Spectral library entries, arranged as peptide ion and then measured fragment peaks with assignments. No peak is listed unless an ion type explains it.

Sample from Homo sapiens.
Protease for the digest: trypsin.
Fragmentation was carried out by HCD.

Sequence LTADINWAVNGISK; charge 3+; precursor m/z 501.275
<peaks>
129.1033 18 y1-H2O
143.1188 7 internal-AV-CO
159.0927 100 imm. W
171.1139 6 internal-AV
172.0727 6 internal-NG
173.0931 6 internal-TA
173.1298 6 internal-IS-CO
187.1454 23 a2
197.1297 8 b2-H2O
201.1250 19 internal-IS
215.1402 21 b2
216.1372 6 y2-H2O
228.1352 7 internal-IN
229.1197 10 internal-DI
234.1467 24 y2
268.1673 6 b3-H2O
271.1417 12 internal-VNG
285.1553 7 internal-AVN
288.1205 15 internal-TAD
301.1313 5 internal-NW
342.1789 6 internal-AVNG
401.2066 23 b4
404.2533 12 y4
486.2942 6 a5
496.2821 5 b5-H2O
514.2910 7 b5
518.2971 31 y5
610.3296 7 b6-H2O
617.3655 58 y6
628.3354 14 b6
688.4033 34 y7
814.4146 7 b7
874.4805 11 y8
</peaks>
Conf.: 99%

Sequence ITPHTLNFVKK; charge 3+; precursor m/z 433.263
<peaks>
110.0723 63 imm. H
120.0818 98 imm. F
129.1031 96 y1-H2O
130.0869 31 y1-NH3
147.1137 43 y1
187.1453 100 a2
207.1256 19 internal-PH-CO
215.1411 43 b2
228.1715 7 internal-VK
235.1208 95 internal-PH
257.1988 12 y2-H2O
275.2095 33 y2
336.1671 15 internal-TPH
374.2777 11 y3
421.2579 16 a4
449.2520 10 b4
476.2534 15 internal-TLNF
484.7914 44 y8-H2O 2+
493.7957 73 y8 2+
533.3182 33 y9-H2O 2+
542.3237 74 y9 2+
583.8370 11 y10-H2O 2+
592.8469 17 y10 2+
635.3903 12 y5
710.3677 12 internal-PHTLNF
748.4683 16 y6
849.5246 66 y7
986.5734 12 y8
</peaks>
Conf.: 99%

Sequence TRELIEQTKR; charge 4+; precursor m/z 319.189
<peaks>
101.0719 6 imm. Q
102.0560 24 imm. E
112.0881 7 imm. R-NH3
157.1095 4 y1-H2O
175.1203 38 y1
194.1049 6 b3 2+
215.1403 22 internal-EL-CO
240.1472 6 b2-H2O
241.1309 31 b2-NH3
243.1351 12 internal-EL
257.6602 10 y4-H2O 2+
258.1561 38 b2
266.6655 4 y4 2+
286.1534 4 internal-RE
286.1886 5 y2-NH3
303.2150 13 y2
322.1816 100 y5-H2O 2+
331.1867 26 y5 2+
359.2061 31 a3
369.1893 12 b3-H2O
381.2259 7 internal-REL-H2O
387.2004 63 b3
387.7294 34 y6 2+
391.5636 6 y9 3+
399.2374 8 internal-REL
404.2640 40 y3
472.2912 19 a4
482.2747 12 b4-H2O
500.2855 37 b4
514.3131 4 y4-H2O
515.2983 10 y4-NH3
532.3235 47 y4
643.3550 7 y5-H2O
661.3667 55 y5
</peaks>
Conf.: 99%

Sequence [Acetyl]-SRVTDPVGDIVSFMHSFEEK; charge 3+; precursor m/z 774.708
<peaks>
110.0717 29 imm. H
120.0810 23 imm. F
129.1025 17 y1-H2O
130.0865 15 y1-NH3
147.1129 20 y1
201.1232 7 internal-VT
258.1451 12 y2-H2O
276.1563 12 y2
349.6776 11 b6 2+
369.1769 12 internal-DPVG
385.2110 7 internal-VGDI
485.2368 15 b9 2+
541.7800 8 b10 2+
571.2524 18 y9 2+
583.2825 10 b5-H2O
601.2942 79 b5
620.7878 7 y10 2+
621.2882 8 y5-H2O
639.2966 22 y5
698.3463 17 b6
769.4161 12 a7
776.3568 23 y6
797.4186 14 b7
861.4175 10 y15 2+
907.3958 17 y7
969.4633 100 b9
1023.9858 10 b18 2+
1054.4705 14 y8
1082.5481 29 b10
1141.5001 52 y9
1240.5692 24 y10
</peaks>
Conf.: 99%

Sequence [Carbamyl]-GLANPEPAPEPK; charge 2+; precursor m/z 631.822
<peaks>
129.1024 5 y1-H2O
147.1127 7 y1
185.1277 4 internal-LA
186.0872 9 internal-AN
186.1237 12 a2
199.1075 6 internal-PE-CO
214.1186 92 b2
227.1026 18 internal-PE
244.1656 18 y2
257.1605 4 a3
285.1556 52 b3
299.1712 9 internal-LAN
395.1920 8 internal-PEPA
399.1985 6 b4
432.7267 17 y8 2+
470.2607 17 y4
489.7440 5 y9 2+
638.3507 38 y6
767.3912 4 y7
864.4459 100 y8
978.4880 23 y9
1049.5248 9 y10
</peaks>
Conf.: 99%